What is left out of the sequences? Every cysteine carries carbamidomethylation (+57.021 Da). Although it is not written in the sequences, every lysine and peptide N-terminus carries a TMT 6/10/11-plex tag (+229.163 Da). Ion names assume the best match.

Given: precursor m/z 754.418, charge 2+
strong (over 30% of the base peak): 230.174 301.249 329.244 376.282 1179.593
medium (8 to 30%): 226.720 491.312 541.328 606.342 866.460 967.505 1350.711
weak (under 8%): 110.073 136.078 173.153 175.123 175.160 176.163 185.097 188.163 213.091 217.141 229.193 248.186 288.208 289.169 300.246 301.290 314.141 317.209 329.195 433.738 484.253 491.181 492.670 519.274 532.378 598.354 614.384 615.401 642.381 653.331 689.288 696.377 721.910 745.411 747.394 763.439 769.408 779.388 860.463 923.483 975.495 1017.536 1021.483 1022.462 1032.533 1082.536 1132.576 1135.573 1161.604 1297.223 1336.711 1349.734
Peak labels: y1 +K at 376.282, y2 +D at 491.312, y3 +D at 606.342, y4 +Y at 769.408, y5 +P at 866.460, y5²⁺ at 433.738, y6 +T at 967.505, y6²⁺ at 484.253, y7 +D at 1082.536, y8 +P at 1179.593, b1 +V at 329.244, b3 +PD at 541.328, b4 +T at 642.381, b7 +PYD at 1017.536, a1 at 301.249, a4 at 614.384, p-H2O²⁺ at 745.411, PD-CO internal at 185.097, PD internal at 213.091, PDT internal at 314.141, PYDD internal at 491.181, PDTPYD internal at 689.288, immonium Y at 136.078, intact tag at 230.174
Candidate sequences:
1. VPDTPYDDK (confident)
Mods: only the fixed ones
Chemical formula: C62[13C]8H108N12[15N]2O22
Explained intensity: 75%
Precursor neutral mass: 1506.821 Da
Order not shown by the fragments: none

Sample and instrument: The sample is from Arabidopsis thaliana. Conditions of this sample: material: whole seedlings. Enzyme: trypsin. Peptides were fragmented with HCD and the spectra were recorded on Q Exactive.